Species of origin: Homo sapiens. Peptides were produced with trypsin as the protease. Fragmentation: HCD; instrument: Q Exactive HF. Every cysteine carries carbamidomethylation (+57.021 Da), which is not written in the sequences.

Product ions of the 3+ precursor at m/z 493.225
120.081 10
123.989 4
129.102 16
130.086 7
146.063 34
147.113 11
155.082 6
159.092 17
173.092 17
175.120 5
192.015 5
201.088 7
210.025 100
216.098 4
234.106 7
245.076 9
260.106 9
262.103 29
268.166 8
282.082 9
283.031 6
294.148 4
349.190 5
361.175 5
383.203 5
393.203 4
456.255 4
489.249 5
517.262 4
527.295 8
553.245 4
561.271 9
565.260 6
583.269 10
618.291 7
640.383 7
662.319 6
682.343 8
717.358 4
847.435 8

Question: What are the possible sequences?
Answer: AEDEWGKTPDAMK
Certainty: near certain

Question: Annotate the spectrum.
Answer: 129.102 (y1-H2O); 130.086 (y1-NH3); 147.113 (y1); 159.092 (immonium W); 173.092 (a2); 201.088 (b2); 349.190 (y3); 517.262 (y9++); 561.271 (y5); 662.319 (y6); 847.435 (y8)